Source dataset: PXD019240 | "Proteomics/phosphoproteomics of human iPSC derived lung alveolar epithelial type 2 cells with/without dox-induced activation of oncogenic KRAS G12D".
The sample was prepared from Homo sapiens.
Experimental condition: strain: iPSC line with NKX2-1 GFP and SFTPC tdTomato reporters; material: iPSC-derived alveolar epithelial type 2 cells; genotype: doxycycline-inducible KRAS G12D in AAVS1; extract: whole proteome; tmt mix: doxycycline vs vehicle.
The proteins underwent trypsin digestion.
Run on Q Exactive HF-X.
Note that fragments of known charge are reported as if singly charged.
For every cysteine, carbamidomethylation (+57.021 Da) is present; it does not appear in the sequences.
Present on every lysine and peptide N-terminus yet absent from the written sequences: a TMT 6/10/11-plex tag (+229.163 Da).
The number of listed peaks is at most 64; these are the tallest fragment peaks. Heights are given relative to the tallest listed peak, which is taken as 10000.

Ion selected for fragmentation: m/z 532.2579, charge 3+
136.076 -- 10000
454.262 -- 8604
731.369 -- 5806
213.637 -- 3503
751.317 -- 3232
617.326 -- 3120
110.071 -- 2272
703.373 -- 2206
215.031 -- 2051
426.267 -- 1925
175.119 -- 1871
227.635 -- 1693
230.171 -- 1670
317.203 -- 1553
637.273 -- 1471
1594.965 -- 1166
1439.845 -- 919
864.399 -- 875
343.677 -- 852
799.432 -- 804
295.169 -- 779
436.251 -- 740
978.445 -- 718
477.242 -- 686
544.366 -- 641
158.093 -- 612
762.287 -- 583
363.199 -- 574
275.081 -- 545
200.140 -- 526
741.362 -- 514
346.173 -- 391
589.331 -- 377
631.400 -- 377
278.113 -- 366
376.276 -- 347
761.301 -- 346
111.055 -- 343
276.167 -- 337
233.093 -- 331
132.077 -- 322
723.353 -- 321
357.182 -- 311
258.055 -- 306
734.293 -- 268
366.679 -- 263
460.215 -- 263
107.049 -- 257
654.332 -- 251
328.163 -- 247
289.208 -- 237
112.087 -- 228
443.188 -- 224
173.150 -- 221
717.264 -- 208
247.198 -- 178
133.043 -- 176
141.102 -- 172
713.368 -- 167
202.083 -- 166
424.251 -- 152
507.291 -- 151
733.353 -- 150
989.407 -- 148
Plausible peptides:
1. SHYNINCNSTR | 99%
Formula: C62[13C]4H104N21[15N]O22S
Calculated mass: 1593.7521 Da
Mass error: -0.1 ppm
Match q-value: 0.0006
Protein's organism: Homo sapiens
Observed mass: 1593.752 Da
Peak annotations: 175.119 = y1, 276.167 = y2, 363.199 = y3, 477.242 = y4, 637.273 = y5, 751.317 = y6, 864.399 = y7, 978.445 = y8, 317.203 = b1, 454.262 = b2, 227.635 = b2^2+, 617.326 = b3, 731.369 = b4, 158.093 = y1-17, 346.173 = y3-17, 460.215 = y4-17, 734.293 = y6-17, 436.251 = b2-18, 357.182 = b4-18^2+, 289.208 = a1, 426.267 = a2, 589.331 = a3, 703.373 = a4, 202.083 = internal NS, 275.081 = internal NC, 278.113 = internal YN, 110.071 = imm H, 112.087 = imm R-17, 133.043 = imm C(cam), 136.076 = imm Y, 230.171 = intact tag